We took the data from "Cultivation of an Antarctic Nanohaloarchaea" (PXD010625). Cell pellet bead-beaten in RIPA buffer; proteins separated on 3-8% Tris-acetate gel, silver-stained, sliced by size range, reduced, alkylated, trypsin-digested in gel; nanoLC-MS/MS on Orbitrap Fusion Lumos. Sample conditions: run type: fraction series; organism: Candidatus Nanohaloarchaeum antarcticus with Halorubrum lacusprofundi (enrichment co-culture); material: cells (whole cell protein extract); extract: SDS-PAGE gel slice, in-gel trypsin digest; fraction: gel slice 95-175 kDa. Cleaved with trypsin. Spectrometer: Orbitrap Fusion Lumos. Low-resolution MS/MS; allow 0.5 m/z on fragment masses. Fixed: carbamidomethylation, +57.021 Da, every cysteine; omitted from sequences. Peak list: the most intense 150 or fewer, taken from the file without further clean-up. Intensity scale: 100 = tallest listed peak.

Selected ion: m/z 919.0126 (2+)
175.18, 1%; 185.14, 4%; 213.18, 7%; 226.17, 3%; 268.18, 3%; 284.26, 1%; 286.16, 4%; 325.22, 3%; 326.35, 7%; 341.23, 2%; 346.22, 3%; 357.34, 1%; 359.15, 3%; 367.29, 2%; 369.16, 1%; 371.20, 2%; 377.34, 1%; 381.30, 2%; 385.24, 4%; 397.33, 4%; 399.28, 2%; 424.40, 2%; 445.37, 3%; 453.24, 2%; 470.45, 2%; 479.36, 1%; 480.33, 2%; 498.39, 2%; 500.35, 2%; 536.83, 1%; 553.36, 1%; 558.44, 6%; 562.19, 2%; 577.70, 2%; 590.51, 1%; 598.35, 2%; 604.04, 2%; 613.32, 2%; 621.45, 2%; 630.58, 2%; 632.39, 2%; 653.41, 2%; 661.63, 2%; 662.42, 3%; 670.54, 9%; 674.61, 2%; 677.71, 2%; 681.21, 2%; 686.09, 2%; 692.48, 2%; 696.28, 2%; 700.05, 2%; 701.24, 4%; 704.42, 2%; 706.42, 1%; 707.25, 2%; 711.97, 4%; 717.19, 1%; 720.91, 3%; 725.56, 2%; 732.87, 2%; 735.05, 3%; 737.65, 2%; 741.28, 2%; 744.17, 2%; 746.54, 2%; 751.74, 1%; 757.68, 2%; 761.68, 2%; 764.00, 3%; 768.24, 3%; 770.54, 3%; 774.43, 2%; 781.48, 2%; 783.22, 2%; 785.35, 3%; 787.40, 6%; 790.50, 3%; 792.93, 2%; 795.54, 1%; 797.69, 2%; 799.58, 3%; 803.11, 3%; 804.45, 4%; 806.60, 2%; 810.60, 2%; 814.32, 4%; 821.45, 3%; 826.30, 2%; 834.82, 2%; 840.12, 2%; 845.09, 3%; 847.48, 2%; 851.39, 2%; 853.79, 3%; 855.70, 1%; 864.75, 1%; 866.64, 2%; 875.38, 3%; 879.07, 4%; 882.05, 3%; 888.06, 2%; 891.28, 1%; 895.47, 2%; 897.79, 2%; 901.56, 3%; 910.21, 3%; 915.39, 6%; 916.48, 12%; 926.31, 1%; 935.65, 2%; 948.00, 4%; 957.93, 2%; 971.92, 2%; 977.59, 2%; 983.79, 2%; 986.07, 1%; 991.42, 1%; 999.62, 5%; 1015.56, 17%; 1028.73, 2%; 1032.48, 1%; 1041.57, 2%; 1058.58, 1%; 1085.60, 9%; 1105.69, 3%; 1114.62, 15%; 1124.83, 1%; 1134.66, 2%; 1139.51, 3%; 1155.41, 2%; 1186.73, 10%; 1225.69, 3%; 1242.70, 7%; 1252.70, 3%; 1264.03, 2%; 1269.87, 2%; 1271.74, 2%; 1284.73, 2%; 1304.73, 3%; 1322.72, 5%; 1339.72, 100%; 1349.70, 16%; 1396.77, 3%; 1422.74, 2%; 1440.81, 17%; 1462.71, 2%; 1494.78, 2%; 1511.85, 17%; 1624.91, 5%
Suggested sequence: IVIATPQVVENDLVGNR
Certainty: 99%
Runners-up: n/a
Modifications: none | Mass error: +0.1 ppm | Bonds covered: 12 of 16 | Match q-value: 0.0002 | Precursor neutral mass: 1836.011 Da | Residues the ladder does not order: I1-V2, N11-D12, G15-R17
Assigned peaks: y12 1339.72, y13 1440.81, y14 1511.85, y9 1015.56, y10 1114.62, y8 916.48, y12 2+ 670.54, y11 1242.70, b2 213.18, b3 326.35, y7 787.40, y5 558.44, y12-NH3 1322.72, y15 1624.91, b4 397.33, a2 185.14, y3 346.22, y11-NH3 1225.69, y4 445.37, y13 2+ 720.91, y14-NH3 1494.78, b5-H2O 480.33, a5 470.45